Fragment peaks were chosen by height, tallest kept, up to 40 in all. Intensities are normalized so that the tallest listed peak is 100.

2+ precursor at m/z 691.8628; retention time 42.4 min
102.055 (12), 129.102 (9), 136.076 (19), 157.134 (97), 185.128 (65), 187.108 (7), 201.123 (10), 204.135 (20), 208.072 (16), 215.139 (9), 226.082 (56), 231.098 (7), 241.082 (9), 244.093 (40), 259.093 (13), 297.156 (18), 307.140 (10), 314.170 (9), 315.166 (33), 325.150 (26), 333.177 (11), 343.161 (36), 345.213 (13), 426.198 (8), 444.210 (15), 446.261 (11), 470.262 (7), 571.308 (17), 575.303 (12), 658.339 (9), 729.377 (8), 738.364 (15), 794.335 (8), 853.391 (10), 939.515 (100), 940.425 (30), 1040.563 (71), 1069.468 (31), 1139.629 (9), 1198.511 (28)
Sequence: [Acetyl]-NSVTPLASPEPTK, high, 99%
Molecular formula: C60H99N15O22; Monoisotopic mass: 1381.7089 Da; Backbone bonds with an ion: 7 of 12; Organism: Homo sapiens; Precursor neutral mass: 1381.711 Da
Fragment ions:
345.213	y3
571.308	y5
658.339	y6
729.377	y7
939.515	y9
470.262	y9²⁺
1040.563	y10
1139.629	y11
244.093	b2
343.161	b3
444.210	b4
129.102	y1-H2O
226.082	b2-H2O
325.150	b3-H2O
426.198	b4-H2O
315.166	a3
157.134	internal-LA-CO
185.128	internal-LA
187.108	internal-SV
201.123	internal-VT
102.055	immonium E

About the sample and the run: Sampled organism(s): Homo sapiens. Sample details: strain: A549; material: cells; treatment: TNF-alpha; extract: FLAG-TNF receptor complex pull-down, in-gel digestion; method: SILAC labelling; fraction: 6. Cleaved with trypsin. Precursors were fragmented using HCD.